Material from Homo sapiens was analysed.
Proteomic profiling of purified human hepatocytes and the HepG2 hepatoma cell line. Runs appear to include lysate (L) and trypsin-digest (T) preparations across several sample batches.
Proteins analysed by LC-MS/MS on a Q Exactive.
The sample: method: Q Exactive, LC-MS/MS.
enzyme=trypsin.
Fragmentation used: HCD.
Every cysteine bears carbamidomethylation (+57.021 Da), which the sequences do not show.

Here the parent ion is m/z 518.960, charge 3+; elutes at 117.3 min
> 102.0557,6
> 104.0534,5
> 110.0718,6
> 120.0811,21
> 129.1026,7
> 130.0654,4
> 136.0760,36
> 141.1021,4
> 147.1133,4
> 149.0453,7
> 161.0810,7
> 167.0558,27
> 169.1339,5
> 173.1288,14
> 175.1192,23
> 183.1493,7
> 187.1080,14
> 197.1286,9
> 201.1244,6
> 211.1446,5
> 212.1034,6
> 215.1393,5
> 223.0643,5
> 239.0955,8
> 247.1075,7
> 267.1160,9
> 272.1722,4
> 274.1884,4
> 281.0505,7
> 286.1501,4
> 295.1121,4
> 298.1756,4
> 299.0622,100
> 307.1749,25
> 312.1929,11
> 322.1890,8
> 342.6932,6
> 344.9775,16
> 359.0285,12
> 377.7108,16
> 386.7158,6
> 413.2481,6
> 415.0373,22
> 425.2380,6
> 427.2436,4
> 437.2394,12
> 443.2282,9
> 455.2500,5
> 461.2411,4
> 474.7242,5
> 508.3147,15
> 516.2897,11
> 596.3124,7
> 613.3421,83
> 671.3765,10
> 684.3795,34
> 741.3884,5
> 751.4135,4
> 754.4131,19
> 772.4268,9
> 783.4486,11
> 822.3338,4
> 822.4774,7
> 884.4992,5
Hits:
#1 PITPVYTVAPNVQR | almost certain, 99%
Mods: none | Calculated monoisotopic mass: 1553.8566 Da | Share of listed intensity explained: 48% | Source protein: RNA-binding protein 47 (RBM47, A0AV96) | Residues whose order the peaks leave open: P1-I2, P4-V5, N11-Q13
Peak labels: 175.1192 = y1, 516.2897 = y4, 613.3421 = y5, 307.1749 = y5++, 684.3795 = y6, 342.6932 = y6++, 783.4486 = y7, 884.4992 = y8, 211.1446 = b2, 312.1929 = b3, 508.3147 = b5, 671.3765 = b6, 772.4268 = b7, 286.1501 = y2-NH3, 596.3124 = y5-NH3, 754.4131 = b7-H2O, 183.1493 = a2, 169.1339 = int(PV-CO), 173.1288 = int(TV-CO), 197.1286 = int(PV), 201.1244 = int(TV), 212.1034 = int(PN), 215.1393 = int(IT), 298.1756 = int(TPV), 461.2411 = int(TPVY), 136.0760 = imm. Y